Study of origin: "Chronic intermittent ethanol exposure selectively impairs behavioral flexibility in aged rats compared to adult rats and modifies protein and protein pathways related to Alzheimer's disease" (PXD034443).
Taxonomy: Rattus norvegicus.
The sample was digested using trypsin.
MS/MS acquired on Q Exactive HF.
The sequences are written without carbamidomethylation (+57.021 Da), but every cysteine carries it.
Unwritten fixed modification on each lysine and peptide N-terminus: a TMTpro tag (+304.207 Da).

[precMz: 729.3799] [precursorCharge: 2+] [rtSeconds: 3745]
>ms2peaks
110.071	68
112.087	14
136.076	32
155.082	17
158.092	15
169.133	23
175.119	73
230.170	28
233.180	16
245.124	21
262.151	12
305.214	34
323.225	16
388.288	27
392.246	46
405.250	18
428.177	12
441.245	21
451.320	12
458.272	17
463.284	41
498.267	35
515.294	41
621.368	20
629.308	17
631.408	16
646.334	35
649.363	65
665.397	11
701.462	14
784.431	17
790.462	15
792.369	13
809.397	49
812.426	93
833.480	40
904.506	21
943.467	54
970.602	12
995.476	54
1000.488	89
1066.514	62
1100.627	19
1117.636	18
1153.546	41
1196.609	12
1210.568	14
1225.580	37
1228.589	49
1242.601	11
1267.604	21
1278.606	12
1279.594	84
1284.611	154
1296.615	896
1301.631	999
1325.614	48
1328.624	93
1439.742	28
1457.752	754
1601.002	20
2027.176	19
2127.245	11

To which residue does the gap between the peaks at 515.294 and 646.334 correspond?
The interval measures 131.040 and matches methionine (M), residue mass 131.040.

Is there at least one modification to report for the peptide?
No.

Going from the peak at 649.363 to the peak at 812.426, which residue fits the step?
gap=163.063; residue=tyrosine (Y); residue mass=163.063

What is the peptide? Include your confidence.
SAWYMGPVSR
Chance of being right: 99%

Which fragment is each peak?
1457.752 [precursor], 812.426 [b(4)], 1000.488 [b(6)], 175.119 [y(1)], 649.363 [b(3)], 1066.514 [y(9)], 995.476 [y(8)], 943.467 [b(5)], 809.397 [y(7)], 392.246 [b(1)], 463.284 [b(2)], 515.294 [y(5)], 498.267 [y(5)-NH3], 646.334 [y(6)], 305.214 [whole tag], 136.076 [immonium Y], 245.124 [y(2)-NH3], 441.245 [y(4)-NH3], 621.368 [a(3)], 784.431 [a(4)], 458.272 [y(4)], 629.308 [y(6)-NH3], 158.092 [y(1)-NH3], 112.087 [immonium R-NH3], 792.369 [y(7)-NH3], 262.151 [y(2)], 1196.609 [b(8)]

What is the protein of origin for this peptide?
Crk-like protein (Crkl, Q5U2U2), residues 12 to 21.